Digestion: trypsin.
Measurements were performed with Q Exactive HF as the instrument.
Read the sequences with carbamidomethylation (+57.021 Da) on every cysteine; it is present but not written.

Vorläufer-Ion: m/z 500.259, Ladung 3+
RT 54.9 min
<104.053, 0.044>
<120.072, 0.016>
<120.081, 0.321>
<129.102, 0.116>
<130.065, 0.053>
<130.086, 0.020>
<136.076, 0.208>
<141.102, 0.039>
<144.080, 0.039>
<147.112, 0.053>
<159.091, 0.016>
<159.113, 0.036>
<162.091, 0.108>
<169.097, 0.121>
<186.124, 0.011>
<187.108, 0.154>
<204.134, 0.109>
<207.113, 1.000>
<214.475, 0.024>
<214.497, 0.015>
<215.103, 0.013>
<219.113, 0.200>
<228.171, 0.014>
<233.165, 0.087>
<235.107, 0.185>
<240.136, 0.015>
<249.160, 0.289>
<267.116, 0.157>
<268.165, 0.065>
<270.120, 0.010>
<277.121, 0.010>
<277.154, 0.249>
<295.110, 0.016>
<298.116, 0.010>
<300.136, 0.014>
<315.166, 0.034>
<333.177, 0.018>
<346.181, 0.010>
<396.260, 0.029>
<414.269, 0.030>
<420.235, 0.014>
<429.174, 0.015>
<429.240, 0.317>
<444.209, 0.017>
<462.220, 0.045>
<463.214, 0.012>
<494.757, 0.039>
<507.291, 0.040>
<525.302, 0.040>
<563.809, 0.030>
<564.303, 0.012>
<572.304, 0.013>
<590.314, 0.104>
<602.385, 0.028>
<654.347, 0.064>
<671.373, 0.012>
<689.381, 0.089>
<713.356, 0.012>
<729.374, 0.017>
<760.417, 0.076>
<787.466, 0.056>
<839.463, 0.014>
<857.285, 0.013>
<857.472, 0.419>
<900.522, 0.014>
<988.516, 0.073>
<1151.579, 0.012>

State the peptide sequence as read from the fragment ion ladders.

Neutral precursor mass: 1497.755 Da, from m/z 500.259 at charge 3+.

y series, C-terminal residue first, counted from water plus a proton (19.018):
y1 147.112: +128.094 = K
y2 204.134: +57.022 = G
y3 333.177: +129.043 = E
y4 462.220: +129.043 = E
y5 590.314: +128.094 = K
y6 689.381: +99.067 = V
y7 760.417: +71.036 = A
y8 857.472: +97.055 = P
y9 988.516: +131.044 = M
y10 1151.579: +163.063 = Y
The whole peptide (MH+) lies 347.18 above the last y ion, matching a stretch of undetermined residues

Result: [347.18 Da]YMPAVKEEGK, incomplete where a mass is shown.

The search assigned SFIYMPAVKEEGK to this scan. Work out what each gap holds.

Gap 347.18 -> SFI (347.185)
Its calculated mass is 1497.754 Da, and the precursor gives 1497.755.

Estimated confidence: very high, 99%
Marked peaks: y(1) at 147.112, y(2) at 204.134, y(3) at 333.177, y(4) at 462.220, y(5) at 590.314, y(6) at 689.381, y(7) at 760.417, y(8) at 857.472, y(8) 2+ at 429.240, y(9) at 988.516, y(9) 2+ at 494.757, y(10) at 1151.579, b(2) at 235.107, y(1)-H2O at 129.102, y(1)-NH3 at 130.086, y(2)-H2O at 186.124, y(2)-NH3 at 187.108, y(3)-H2O at 315.166, y(4)-H2O at 444.209, y(5)-H2O at 572.304, y(6)-H2O at 671.373, y(8)-H2O at 839.463, y(8)-H2O 2+ at 420.235, a(2) at 207.113, int PA-CO at 141.102, int PA at 169.097, int VK at 228.171, int IY-CO at 249.160, int YM-CO at 267.116, int PAV at 268.165, int IY at 277.154, int YM at 295.110, int MPA at 300.136, int PAVK at 396.260, int PAVKE at 525.302, int PAVKEE at 654.347, M immonium at 104.053, F immonium at 120.081, Y immonium at 136.076